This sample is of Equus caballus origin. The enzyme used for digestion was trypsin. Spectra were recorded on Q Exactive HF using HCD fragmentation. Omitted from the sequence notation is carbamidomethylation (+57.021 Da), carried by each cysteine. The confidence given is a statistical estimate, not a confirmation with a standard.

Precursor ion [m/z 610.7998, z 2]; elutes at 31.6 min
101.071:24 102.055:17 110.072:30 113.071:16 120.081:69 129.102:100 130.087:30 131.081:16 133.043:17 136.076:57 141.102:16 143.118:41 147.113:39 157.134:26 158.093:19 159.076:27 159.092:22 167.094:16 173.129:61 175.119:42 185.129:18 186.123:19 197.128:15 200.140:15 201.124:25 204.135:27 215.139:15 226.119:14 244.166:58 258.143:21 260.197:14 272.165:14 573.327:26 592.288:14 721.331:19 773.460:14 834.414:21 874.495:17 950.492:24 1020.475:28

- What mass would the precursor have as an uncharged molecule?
  Subtract 1.00728 from the m/z and multiply the result by 2: 1219.585 Da.

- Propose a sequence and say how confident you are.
  - SLGELECSVAR | 0.99

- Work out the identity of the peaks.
  102.055 immonium E | 133.043 immonium C(cam) | 158.093 y1-NH3 | 173.129 a2 | 175.119 y1 | 201.124 b2 | 258.143 b3 | 592.288 y5 | 721.331 y6 | 834.414 y7 | 1020.475 y9

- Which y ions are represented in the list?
  y1, y5, y6, y7 and y9.

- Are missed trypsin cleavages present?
  No missed cleavages.

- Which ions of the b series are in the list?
  b2 and b3.